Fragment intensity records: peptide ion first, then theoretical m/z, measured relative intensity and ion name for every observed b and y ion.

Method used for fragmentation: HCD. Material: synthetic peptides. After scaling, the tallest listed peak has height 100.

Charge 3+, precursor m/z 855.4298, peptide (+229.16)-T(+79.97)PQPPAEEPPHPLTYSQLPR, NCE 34
175.119:7.00 "y1+"
272.172:9.00 "y2+"
385.256:4.00 "y3+"
411.184:49.00 "b1+"
513.314:1.00 "y4+"
537.801:5.00 "y9++"
600.346:5.00 "y5+"
606.330:12.00 "y10++"
636.296:50.00 "b3+"
654.857:4.00 "y11++"
703.383:58.98 "y12++"
733.348:3.00 "b4+"
745.848:3.00 "b11++"
763.410:8.00 "y6+"
864.457:16.00 "y7+"
901.438:3.00 "b6+"
916.471:4.00 "y16++"
964.997:34.01 "y17++"
977.541:11.00 "y8+"
1074.594:100.00 "y9+"
1077.553:4.00 "y19++"
1159.523:12.00 "b8+"
1211.653:13.00 "y10+"
1308.706:18.99 "y11+"
1405.759:18.99 "y12+"
1534.801:2.00 "y13+"
1831.934:2.00 "y16+"

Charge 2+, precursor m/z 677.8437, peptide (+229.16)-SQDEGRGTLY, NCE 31
182.081:7.00 "y1+"
295.165:10.00 "y2+"
317.202:11.00 "b1+"
445.261:9.00 "b2+"
451.730:25.00 "b6++"
480.241:5.00 "b7++"
530.765:12.00 "b8++"
560.288:100.00 "b3+"
587.307:34.01 "b9++"
609.336:2.00 "y5+"
666.357:40.99 "y6+"
689.330:40.99 "b4+"
746.352:9.00 "b5+"
795.400:89.01 "y7+"
910.427:8.00 "y8+"
1038.485:10.00 "y9+"
1060.522:2.00 "b8+"

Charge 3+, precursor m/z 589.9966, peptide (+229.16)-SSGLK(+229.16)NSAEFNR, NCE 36
175.119:67.43 "y1+"
289.162:5.81 "y2+"
317.202:12.79 "b1+"
404.234:5.81 "b2+"
436.230:32.57 "y3+"
461.256:9.30 "b3+"
466.302:18.60 "b5++"
523.324:16.28 "b6++"
566.840:24.41 "b7++"
574.340:8.14 "b4+"
597.825:10.47 "y8++"
602.359:38.38 "b8++"
636.310:8.14 "y5+"
654.367:6.98 "y9++"
666.880:100.00 "b9++"
682.878:12.79 "y10++"
723.342:10.47 "y6+"
726.394:33.72 "y11++"
740.414:19.76 "b10++"
797.435:67.43 "b11++"
837.385:12.79 "y7+"

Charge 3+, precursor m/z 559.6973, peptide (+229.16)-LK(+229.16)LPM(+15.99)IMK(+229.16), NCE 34
343.254:10.00 "b1+"
350.760:25.00 "b2++"
376.276:33.01 "y1+"
407.302:100.00 "b3++"
432.748:16.00 "y5++"
455.828:4.00 "b4++"
507.316:25.00 "y2+"
529.346:32.01 "b5++"
585.888:11.00 "b6++"
620.400:18.99 "y3+"
651.408:5.00 "b7++"
667.919:8.00 "y7++"
700.512:6.00 "b2+"
767.436:3.00 "y4+"
813.596:10.00 "b3+"
864.488:15.00 "y5+"

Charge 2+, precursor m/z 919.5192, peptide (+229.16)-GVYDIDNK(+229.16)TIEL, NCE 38
261.145:1.00 "y2+"
287.192:37.01 "b1+"
386.260:47.00 "b2+"
549.323:18.99 "b3+"
664.350:100.00 "b4+"
682.385:33.01 "b8++"
732.909:50.00 "b9++"
776.427:1.00 "y11++"
777.434:14.00 "b5+"
789.451:30.00 "b10++"
832.534:10.00 "y5+"
853.972:38.99 "b11++"
892.461:60.99 "b6+"
946.577:34.01 "y6+"
1006.504:10.00 "b7+"
1061.604:11.00 "y7+"
1174.688:16.00 "y8+"
1289.715:8.00 "y9+"
1452.778:8.00 "y10+"
1551.847:3.00 "y11+"

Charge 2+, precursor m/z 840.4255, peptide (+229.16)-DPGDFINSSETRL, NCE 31
288.203:1.00 "y2+"
345.197:100.00 "b1+"
389.251:22.00 "y3+"
442.250:1.00 "b2+"
499.271:2.00 "b3+"
518.293:1.00 "y4+"
605.325:2.00 "y5+"
614.298:34.01 "b4+"
668.331:4.00 "y12++"
692.357:3.00 "y6+"
761.367:8.00 "b5+"
774.878:9.00 "b12++"
806.400:5.00 "y7+"
874.451:7.00 "b6+"
919.484:2.00 "y8+"
988.494:3.00 "b7+"
1066.553:18.99 "y9+"
1075.526:2.00 "b8+"
1162.558:2.00 "b9+"
1238.601:1.00 "y11+"
1291.600:6.00 "b10+"
1335.654:38.99 "y12+"